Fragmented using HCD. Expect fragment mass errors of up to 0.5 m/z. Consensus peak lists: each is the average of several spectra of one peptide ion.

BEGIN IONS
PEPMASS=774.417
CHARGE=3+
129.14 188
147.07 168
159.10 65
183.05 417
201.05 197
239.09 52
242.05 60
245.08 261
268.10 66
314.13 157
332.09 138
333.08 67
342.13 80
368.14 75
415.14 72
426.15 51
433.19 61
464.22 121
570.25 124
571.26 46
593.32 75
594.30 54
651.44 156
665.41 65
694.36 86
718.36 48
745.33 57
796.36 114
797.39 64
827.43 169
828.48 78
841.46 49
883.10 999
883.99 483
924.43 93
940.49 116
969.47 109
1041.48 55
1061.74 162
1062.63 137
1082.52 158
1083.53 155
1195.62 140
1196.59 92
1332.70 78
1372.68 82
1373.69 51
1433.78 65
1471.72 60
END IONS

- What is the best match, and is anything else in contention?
  AQLMIPYATHLLQFTEAVFK - 99%

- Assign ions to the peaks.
  y1 (147.07) | y4 (464.22) | y5 (593.32) | y6 (694.36) | y7 (841.46) | y8 (969.47) | y9 (1082.52) | y10 (1195.62) | y11 (1332.70) | y12 (1433.78) | y15²⁺ (883.10) | y18²⁺ (1061.74) | y1-H2O (129.14) | b2-NH3 (183.05) | b4-H2O (426.15) | y10 iso1 (1196.59)

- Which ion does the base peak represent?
  That's y15²⁺ at m/z 883.10, in other words the last 15 residues (PYATHLLQFTEAVFK), charge 2+.

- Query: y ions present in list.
  y1, y4, y5, y6, y7, y8, y9, y10, y11, y12, y15 and y18.

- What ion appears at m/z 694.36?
  The m/z 694.36 peak is y6, meaning the last 6 residues (TEAVFK), charge 1+.